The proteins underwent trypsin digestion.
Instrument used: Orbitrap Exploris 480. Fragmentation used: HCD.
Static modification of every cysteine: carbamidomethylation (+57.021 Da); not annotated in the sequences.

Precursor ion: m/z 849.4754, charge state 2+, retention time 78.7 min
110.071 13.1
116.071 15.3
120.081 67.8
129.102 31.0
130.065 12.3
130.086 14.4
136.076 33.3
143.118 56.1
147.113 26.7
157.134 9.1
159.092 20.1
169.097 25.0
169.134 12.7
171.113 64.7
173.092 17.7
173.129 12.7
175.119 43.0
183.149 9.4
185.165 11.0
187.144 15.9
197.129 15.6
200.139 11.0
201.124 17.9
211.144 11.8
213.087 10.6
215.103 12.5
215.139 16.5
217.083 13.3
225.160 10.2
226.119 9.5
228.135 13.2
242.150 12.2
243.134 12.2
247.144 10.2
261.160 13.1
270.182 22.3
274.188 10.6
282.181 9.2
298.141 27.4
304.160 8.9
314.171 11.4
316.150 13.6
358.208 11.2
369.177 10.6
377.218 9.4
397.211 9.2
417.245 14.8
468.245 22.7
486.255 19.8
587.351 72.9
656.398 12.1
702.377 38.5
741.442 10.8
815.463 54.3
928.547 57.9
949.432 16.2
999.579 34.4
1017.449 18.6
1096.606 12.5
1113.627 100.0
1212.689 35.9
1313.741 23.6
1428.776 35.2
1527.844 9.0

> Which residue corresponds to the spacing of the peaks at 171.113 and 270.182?
The interval measures 99.069 and matches valine (V), residue mass 99.068.

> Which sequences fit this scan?
AVVDTVNALIDGILER, probability 99%

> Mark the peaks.
  143.118 a2
  171.113 b2
  173.129 internal-TV-CO
  175.119 y1
  201.124 internal-TV
  215.103 internal-VD
  215.139 internal-LE-CO
  217.083 internal-DT
  243.134 internal-LE
  270.182 b3
  298.141 internal-VDT-H2O
  304.160 y2
  314.171 internal-VVD
  316.150 internal-VDT
  417.245 y3
  468.245 b5-H2O
  486.255 b5
  587.351 y5
  702.377 y6
  815.463 y7
  928.547 y8
  999.579 y9
  1096.606 y10-NH3
  1113.627 y10
  1212.689 y11
  1313.741 y12
  1428.776 y13
  1527.844 y14

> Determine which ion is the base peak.
For m/z 1113.627, the assignment is y10: the last 10 residues (NALIDGILER), charge 1+.

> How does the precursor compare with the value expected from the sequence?
The theoretical m/z is 849.4753, which gives an error of +0.2 ppm.

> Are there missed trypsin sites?
The peptide contains none.

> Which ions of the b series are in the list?
b2, b3 and b5.